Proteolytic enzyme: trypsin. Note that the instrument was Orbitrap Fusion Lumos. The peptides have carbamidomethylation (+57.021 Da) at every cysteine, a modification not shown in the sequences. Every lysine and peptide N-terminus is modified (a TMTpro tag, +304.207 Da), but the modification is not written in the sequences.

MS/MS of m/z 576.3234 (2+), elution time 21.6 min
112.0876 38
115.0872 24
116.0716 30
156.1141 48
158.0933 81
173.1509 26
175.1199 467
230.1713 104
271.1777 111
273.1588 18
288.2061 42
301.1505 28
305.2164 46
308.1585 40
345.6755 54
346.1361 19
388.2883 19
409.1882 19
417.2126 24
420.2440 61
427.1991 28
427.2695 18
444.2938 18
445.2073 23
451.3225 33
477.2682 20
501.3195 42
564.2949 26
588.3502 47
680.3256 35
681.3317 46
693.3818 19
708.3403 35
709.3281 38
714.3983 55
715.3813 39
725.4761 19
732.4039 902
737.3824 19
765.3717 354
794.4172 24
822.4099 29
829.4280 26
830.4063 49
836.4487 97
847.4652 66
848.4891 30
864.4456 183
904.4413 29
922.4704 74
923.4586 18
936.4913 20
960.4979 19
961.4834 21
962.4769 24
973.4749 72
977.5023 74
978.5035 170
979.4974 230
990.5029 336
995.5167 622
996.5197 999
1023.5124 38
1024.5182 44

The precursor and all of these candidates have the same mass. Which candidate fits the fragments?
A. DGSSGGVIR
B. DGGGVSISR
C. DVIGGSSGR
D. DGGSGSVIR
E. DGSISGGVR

Choice A, DGSSGGVIR.

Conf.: very high
Annotation: 732.4039 (y8) | 175.1199 (y1) | 765.3717 (b6) | 864.4456 (b7) | 271.1777 (y2-NH3) | 836.4487 (a7) | 158.0933 (y1-NH3) | 420.2440 (b1) | 714.3983 (y8-H2O) | 588.3502 (y6) | 305.2164 (whole tag) | 288.2061 (y2) | 501.3195 (y5) | 715.3813 (y8-NH3) | 112.0876 (imm(R-NH3)) | 708.3403 (b5) | 301.1505 (internal SGGV) | 564.2949 (b3) | 477.2682 (b2) | 737.3824 (a6) | 444.2938 (y4) | 427.2695 (y4-NH3)